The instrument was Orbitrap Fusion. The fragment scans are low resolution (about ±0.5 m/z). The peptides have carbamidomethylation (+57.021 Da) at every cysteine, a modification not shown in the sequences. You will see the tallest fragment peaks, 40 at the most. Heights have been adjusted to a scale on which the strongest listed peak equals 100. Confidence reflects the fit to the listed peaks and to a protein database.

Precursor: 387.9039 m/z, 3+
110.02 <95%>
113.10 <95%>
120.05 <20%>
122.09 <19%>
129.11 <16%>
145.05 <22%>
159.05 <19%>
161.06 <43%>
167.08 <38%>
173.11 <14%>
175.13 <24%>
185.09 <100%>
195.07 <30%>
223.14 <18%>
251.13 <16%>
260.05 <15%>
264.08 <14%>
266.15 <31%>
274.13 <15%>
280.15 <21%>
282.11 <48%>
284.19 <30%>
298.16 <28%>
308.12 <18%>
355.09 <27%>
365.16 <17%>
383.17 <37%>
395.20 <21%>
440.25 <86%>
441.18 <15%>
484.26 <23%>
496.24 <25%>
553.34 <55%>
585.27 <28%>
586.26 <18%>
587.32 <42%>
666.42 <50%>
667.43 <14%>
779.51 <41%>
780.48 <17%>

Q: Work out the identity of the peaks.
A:
185.09	y1+ +R(+10.01)
284.19	y2+ +V
440.25	y4+ +GV
553.34	y5+ +L
666.42	y6+ +L
779.51	y7+ +L
496.24	b5+
167.08	y1-H2O+
266.15	y2-H2O+
161.06	a2+
365.16	b4-H2O+ or y3-H2O+
383.17	b4+ or y3+
110.02	Imm-H
441.18	y4+ 13C
667.43	y6+ 13C
780.48	y7+ 13C

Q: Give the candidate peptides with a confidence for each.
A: TSGHLLLGVVR(+10.01) (99%)

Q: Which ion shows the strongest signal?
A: m/z 185.09 is labelled y1+, which refers to the last residue (R), charge 1+.